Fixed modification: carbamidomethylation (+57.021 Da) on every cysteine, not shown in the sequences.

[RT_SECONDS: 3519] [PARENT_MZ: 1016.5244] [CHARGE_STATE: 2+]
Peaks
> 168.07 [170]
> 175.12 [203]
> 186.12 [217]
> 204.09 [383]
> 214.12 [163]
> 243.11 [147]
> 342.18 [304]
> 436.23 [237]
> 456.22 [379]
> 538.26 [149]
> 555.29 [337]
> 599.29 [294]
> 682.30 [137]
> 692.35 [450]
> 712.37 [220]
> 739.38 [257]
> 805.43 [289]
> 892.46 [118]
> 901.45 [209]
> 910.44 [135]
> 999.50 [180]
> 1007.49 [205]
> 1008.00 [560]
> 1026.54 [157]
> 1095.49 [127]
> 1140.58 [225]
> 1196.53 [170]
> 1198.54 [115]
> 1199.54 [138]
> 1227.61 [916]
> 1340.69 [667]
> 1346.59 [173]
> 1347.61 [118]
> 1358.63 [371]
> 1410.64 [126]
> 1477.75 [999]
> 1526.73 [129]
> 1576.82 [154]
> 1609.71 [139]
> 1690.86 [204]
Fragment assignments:
175.12 → y1
436.23 → y3
599.29 → y4
712.37 → y5
1026.54 → y8
1140.58 → y9
1227.61 → y10
1340.69 → y11
1477.75 → y12
739.38 → y12(2+)
1576.82 → y13
1690.86 → y14
214.12 → b2
342.18 → b3
456.22 → b4
555.29 → b5
692.35 → b6
805.43 → b7
892.46 → b8
901.45 → y15-17(2+)
538.26 → b5-17
186.12 → a2
1008.00 → p-17(2+)
243.11 → int. QN
Potential peptides:
* NVQNVHLSNSNILYFNR, probability 0.99
Mods: none; Elemental formula: C89H138N28O27; Intensity explained: 74%; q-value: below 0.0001

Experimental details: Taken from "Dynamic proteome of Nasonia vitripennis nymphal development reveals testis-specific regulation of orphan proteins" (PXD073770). The material is from Nasonia vitripennis. The protease here was trypsin. Tandem mass spectra were obtained on Q Exactive HF.